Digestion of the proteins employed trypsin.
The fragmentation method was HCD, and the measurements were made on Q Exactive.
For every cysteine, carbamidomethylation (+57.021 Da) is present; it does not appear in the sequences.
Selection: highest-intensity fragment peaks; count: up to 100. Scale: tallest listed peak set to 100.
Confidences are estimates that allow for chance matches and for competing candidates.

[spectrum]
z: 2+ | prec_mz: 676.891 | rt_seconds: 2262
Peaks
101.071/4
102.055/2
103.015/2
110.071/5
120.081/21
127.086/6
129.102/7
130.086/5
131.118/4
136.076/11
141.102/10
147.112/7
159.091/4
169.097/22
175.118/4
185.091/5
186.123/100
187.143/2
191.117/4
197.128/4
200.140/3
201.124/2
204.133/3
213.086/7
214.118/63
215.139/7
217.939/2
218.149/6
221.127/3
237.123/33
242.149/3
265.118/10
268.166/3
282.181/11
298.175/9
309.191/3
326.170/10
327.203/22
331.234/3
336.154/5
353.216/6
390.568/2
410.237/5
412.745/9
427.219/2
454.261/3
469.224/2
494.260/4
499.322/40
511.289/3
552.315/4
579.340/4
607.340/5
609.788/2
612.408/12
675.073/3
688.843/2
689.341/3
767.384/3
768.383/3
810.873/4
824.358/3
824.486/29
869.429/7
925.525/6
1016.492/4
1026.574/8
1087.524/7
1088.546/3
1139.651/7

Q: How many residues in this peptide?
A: 13 residues in total.

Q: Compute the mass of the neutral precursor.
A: 1351.767 Da, calculated as (m/z − 1.00728) × 2.

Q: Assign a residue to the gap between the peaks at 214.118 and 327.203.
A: Here the gap is 113.085, a match for leucine or isoleucine (L/I) with its residue mass of 113.084.

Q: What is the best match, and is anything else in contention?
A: NVLTTPDIPAIAK
Posterior probability: 0.99
Other candidates: n/a

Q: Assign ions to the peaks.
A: 129.102 [y1-H2O] | 130.086 [y1-NH3] | 141.102 [internal PA-CO] | 147.112 [y1] | 169.097 [internal PA] | 185.091 [internal PD-CO] | 186.123 [a2] | 187.143 [internal LT-CO] | 197.128 [internal LT-H2O] | 200.140 [y2-H2O] | 201.124 [y2-NH3] | 213.086 [internal PD] | 214.118 [b2] | 215.139 [internal LT] | 218.149 [y2] | 282.181 [internal IPA] | 309.191 [b3-H2O] | 326.170 [internal PDI] | 327.203 [b3] | 331.234 [y3] | 353.216 [internal PAIA] | 410.237 [b4-H2O] | 412.745 [y8++] | 427.219 [internal TPDI] | 454.261 [y9-H2O++] | 494.260 [internal PDIPA] | 499.322 [y5] | 511.289 [b5-H2O] | 607.340 [internal PDIPAI] | 612.408 [y6] | 824.486 [y8] | 925.525 [y9] | 1026.574 [y10] | 1139.651 [y11]

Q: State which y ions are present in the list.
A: y1, y2, y3, y5, y6, y8, y9, y10 and y11.

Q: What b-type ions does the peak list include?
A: b2 and b3.

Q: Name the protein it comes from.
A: Multiple inositol polyphosphate phosphatase 1 (LOC106577007, A0A1S3N460), residues 27 to 39.